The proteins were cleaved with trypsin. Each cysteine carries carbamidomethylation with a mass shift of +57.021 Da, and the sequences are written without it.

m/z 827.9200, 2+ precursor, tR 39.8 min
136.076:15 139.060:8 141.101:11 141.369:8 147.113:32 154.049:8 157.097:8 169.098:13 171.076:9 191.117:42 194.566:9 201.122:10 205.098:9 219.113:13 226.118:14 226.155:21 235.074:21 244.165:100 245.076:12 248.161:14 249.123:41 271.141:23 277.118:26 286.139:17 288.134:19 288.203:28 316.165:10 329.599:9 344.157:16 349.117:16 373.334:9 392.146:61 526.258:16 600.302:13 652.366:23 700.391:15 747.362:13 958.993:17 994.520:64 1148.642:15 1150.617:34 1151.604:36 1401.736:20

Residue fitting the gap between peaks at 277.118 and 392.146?
A gap of 115.028 fits aspartate (D), residue mass 115.027.

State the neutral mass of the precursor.
Neutral mass = 2 × (m/z − 1.00728) = 1653.825 Da.

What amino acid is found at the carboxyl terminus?
The residue is lysine (K).

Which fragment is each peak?
y1 147.11 | y2 248.16 | y5 652.37 | y9 994.52 | y11 1150.62 | b2 277.12 | b3 392.15 | a2 249.12 | internal GVGG 271.14 | internal DLG 286.14

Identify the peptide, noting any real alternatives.
FEDLGVGGLDKEFTK
P(correct): 99%

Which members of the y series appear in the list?
y1, y2, y5, y9 and y11.